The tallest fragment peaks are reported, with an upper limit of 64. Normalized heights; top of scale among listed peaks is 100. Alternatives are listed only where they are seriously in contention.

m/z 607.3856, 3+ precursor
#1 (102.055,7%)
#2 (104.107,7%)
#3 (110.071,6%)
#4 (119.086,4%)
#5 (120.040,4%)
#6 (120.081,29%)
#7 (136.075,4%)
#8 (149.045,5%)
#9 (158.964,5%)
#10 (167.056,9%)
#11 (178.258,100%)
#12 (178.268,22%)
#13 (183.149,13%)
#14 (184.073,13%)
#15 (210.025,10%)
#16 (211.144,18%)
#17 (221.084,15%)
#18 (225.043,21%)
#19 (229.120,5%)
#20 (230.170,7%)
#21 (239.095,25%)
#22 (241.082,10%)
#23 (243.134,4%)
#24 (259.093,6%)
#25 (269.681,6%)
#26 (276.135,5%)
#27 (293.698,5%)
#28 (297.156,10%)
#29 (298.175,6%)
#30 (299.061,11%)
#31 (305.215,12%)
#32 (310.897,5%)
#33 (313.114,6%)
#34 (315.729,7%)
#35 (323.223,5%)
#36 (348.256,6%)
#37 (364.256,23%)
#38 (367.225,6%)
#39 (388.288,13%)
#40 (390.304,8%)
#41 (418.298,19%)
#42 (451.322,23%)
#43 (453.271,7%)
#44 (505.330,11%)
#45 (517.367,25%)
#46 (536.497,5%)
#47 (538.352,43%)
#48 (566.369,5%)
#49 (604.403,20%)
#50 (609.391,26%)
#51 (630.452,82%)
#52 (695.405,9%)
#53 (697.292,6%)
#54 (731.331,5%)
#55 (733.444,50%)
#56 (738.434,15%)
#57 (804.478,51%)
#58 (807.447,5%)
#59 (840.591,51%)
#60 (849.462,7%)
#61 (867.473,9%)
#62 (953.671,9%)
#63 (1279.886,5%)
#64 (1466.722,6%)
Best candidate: (tmtpro)-IVIPLIEEASK(tmtpro) [0.99]
Modifications: a TMTpro tag on the N-terminus and a TMTpro tag on K11
Theoretical neutral mass: 1819.1316 Da
Precursor error: +1.9 ppm
Explained intensity: 36%
Cleavages seen: 9 of 10
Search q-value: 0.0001
Precursor neutral mass: 1819.135 Da
Annotated peaks:
y(1)	451.322
y(2)	538.352
y(2)^2	269.681
y(3)	609.391
y(4)	738.434
y(5)	867.473
b(1)	418.298
b(2)	517.367
b(3)	630.452
b(5)	840.591
b(6)	953.671
y(5)-H2O	849.462
a(1)	390.304
int(PLIE)	453.271
imm. E	102.055
cleaved tag	305.215

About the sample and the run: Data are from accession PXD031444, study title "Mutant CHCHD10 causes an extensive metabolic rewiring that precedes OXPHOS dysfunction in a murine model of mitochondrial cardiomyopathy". The origin of the sample is Mus musculus. Conditions of this sample: material: heart. Proteolysis was carried out with trypsin. Measured on Orbitrap Fusion Lumos (HCD).